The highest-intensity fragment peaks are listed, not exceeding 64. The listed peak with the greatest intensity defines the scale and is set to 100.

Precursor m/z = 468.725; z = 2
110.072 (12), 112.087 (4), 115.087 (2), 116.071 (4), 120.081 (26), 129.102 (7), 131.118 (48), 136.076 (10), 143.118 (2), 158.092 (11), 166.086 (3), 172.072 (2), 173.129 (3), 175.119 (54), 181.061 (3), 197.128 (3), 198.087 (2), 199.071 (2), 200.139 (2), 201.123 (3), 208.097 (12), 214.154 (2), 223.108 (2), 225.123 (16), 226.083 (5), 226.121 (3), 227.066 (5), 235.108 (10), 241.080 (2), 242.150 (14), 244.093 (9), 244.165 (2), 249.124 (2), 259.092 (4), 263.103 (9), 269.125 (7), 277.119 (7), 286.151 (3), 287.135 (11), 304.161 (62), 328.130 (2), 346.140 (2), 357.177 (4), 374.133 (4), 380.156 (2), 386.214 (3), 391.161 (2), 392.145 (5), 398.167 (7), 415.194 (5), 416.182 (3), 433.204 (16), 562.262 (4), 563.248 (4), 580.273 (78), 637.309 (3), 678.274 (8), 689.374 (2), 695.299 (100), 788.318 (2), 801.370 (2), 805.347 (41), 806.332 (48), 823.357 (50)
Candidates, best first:
#1 IQDFEER	high, 99%
Formula: C40H61N11O15; Cleavages seen: 6 of 6; Precursor neutral mass: 935.435 Da
Fragment assignments: 112.09 (imm. R-NH3); 120.08 (imm. F); 158.09 (y1-NH3); 175.12 (y1); 214.15 (a2); 225.12 (b2-NH3); 235.11 (internal DF-CO); 241.08 (internal EE-H2O); 242.15 (b2); 244.09 (internal QD); 249.12 (internal FE-CO); 259.09 (internal EE); 263.10 (internal DF); 277.12 (internal FE); 286.15 (y2-H2O); 287.14 (y2-NH3); 304.16 (y2); 357.18 (b3); 374.13 (internal DFE-H2O); 391.16 (internal QDF); 392.15 (internal DFE); 415.19 (y3-H2O); 416.18 (y3-NH3); 433.20 (y3); 562.26 (y4-H2O); 563.25 (y4-NH3); 580.27 (y4); 678.27 (y5-NH3); 695.30 (y5); 805.35 (y6-H2O); 806.33 (y6-NH3); 823.36 (y6)

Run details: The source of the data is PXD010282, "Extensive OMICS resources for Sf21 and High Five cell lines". The study's record names Spodoptera frugiperda and Trichoplusia ni. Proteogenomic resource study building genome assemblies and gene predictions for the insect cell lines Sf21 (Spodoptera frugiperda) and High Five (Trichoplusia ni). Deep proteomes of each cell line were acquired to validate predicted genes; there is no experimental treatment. Sample conditions: strain: Sf21; material: cells; extract: tryptic peptides, high pH reversed-phase prefractionated; method: MaxQuant Andromeda peak list, HCD FTMS. The proteins were cleaved with trypsin. Where isotope peaks gave a fragment's charge, it was converted to its singly charged m/z.